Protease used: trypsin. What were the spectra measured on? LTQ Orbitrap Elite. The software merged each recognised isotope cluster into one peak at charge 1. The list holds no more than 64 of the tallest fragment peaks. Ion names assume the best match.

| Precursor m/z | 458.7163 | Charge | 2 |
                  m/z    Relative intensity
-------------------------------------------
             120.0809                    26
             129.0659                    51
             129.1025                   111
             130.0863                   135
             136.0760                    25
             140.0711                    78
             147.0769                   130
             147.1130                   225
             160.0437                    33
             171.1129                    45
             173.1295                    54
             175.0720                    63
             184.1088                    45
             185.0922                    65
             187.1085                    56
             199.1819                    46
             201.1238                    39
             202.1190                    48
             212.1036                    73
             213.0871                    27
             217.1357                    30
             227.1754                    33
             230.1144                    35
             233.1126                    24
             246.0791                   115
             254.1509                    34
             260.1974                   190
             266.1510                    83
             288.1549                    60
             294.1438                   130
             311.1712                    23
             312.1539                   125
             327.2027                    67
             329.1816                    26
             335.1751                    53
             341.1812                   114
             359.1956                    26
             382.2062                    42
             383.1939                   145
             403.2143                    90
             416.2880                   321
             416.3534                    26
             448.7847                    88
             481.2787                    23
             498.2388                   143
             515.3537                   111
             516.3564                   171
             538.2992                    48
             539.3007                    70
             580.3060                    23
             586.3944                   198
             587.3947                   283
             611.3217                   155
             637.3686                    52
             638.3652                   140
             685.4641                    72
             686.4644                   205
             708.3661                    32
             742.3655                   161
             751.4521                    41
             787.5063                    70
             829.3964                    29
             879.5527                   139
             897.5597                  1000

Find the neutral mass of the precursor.
The neutral mass is 915.418 Da, from (m/z − 1.00728) × 2.

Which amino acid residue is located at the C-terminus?
K (lysine).

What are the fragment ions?
- y1 +K, 147.1130
- y3 +GM, 335.1751
- y4 +Y, 498.2388
- y5 +L, 611.3217
- y6 +M, 742.3655
- y7 +S, 829.3964
- b2 +SS, 175.0720
- y1-H2O, 129.1025
- y1-NH3, 130.0863
- a2, 147.0769
- immonium Y, 136.0760

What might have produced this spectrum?
1. SSMLYGMK [99%]

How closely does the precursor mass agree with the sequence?
That is an error of -1.5 ppm, since the calculated m/z is 458.7170.

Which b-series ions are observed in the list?
b2.

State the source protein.
Helicase MOV-10 (MOV10, Q9HCE1), residues 55 to 62.

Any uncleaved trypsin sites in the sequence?
Count: 0.